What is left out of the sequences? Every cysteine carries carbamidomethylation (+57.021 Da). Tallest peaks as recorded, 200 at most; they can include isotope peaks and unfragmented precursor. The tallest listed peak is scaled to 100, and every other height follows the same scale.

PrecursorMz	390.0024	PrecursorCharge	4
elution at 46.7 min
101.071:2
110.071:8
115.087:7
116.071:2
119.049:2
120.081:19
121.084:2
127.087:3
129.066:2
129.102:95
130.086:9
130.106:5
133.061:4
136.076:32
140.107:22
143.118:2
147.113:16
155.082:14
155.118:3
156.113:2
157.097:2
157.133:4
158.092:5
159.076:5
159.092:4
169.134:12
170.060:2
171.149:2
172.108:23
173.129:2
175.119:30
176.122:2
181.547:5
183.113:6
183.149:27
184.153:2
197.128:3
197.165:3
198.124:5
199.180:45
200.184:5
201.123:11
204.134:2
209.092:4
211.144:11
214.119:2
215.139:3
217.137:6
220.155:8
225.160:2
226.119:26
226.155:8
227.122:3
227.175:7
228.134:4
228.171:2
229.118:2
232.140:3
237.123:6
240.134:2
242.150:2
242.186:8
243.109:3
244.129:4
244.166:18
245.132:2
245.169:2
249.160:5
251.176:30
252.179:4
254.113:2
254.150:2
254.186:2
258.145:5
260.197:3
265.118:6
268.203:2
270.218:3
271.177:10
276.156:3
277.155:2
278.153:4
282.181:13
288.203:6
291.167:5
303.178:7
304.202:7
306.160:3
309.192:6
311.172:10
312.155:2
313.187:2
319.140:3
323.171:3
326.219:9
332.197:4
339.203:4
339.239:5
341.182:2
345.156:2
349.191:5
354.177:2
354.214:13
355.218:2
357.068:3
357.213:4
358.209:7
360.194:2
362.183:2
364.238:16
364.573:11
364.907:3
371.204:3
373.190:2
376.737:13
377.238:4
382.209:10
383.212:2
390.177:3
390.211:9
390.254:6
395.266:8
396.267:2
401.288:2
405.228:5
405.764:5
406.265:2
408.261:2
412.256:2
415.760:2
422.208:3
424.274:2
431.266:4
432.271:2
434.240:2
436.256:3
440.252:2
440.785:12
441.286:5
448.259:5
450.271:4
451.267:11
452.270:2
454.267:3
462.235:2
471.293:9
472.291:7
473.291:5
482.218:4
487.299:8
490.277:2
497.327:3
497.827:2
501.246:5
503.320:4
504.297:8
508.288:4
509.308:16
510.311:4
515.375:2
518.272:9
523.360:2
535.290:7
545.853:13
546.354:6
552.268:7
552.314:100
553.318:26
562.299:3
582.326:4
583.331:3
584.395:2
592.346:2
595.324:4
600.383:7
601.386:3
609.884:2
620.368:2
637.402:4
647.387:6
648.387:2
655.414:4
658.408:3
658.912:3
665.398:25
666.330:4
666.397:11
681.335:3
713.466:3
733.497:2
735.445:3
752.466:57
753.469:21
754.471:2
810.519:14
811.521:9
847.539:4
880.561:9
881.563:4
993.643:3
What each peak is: 129.102 is y1-H2O, 130.086 is y1-NH3, 130.106 is y1-H2O 13C, 147.113 is y1, 225.160 is b2-NH3, 226.155 is y2-H2O, 242.186 is b2, 244.166 is y2, 245.169 is y2 13C, 339.239 is b3, 341.182 is y3-NH3, 358.209 is y3, 364.238 is y9+++, 364.573 is y9+++ 13C, 364.907 is y9+++ 13C2, 376.737 is y6++, 377.238 is y6++ 13C, 440.785 is y7++, 441.286 is y7++ 13C, 450.271 is b5-NH3, 454.267 is y4-NH3, 471.293 is y4, 497.327 is y8++, 497.827 is y8++ 13C, 545.853 is y9++, 546.354 is y9++ 13C, 609.884 is y11++, 655.414 is y5, 658.408 is y12++, 658.912 is y12++ 13C, 735.445 is y6-NH3, 752.466 is y6, 753.469 is y6 13C, 754.471 is y6 13C2, 880.561 is y7, 881.563 is y7 13C, 993.643 is y8
Possible sequences: {"LKPGAPLKPK(+56.03)LNPK": "90%"}
PTMs: propionylation on K10
Chemical formula: C74H129N19O17
Error: -0.6 ppm
Share of listed intensity explained: 27%
Source protein: Filamin-B (FLNB, O75369)
Location: 242-255
Protein's organism: Homo sapiens
Order not shown by the fragments: L1-K2, G4-A5

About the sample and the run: The study covers Escherichia coli and Homo sapiens. Experimental condition: strain: A549; material: cells; treatment: no fixation; dose: 1 mM labeling reagent; time: 30 min labeling; medium: Ham's F-12K with 10% FBS. Digestion enzyme: trypsin. The instrument in this experiment was Orbitrap Eclipse; ions were fragmented by HCD.